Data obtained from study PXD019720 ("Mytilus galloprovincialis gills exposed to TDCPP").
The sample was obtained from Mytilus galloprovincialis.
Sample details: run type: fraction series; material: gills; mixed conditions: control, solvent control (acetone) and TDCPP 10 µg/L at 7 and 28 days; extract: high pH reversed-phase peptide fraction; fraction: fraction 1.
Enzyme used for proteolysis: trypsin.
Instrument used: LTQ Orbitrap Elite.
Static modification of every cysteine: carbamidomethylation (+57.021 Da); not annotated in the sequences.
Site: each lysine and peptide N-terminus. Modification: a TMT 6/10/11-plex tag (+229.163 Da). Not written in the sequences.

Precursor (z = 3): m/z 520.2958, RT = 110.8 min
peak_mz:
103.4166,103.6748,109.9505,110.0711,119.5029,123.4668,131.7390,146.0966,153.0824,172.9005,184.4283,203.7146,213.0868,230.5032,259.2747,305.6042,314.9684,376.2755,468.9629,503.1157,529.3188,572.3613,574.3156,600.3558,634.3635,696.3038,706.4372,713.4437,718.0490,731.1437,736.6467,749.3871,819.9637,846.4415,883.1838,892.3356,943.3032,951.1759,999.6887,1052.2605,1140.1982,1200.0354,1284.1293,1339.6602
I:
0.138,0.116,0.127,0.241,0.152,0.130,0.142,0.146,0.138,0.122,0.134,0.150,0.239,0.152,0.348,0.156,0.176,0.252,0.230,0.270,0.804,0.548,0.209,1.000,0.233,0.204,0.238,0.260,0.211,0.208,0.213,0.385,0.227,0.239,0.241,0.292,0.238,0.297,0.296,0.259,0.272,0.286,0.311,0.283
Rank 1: GLEAIPDEEK
Probability: 99%
Could also be: none
Modified residues: only the fixed ones; Theoretical neutral mass: 1557.8656 Da; Share of listed intensity explained: 33%; Bonds covered: 6 of 9; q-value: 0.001; Organism: Mytilus galloprovincialis; Measured neutral mass: 1557.866 Da
Labelled peaks: 600.3558 is b4, 529.3188 is b3, 572.3613 is a4, 749.3871 is y4, 713.4437 is b5, 376.2755 is y1, 846.4415 is y5, 634.3635 is y3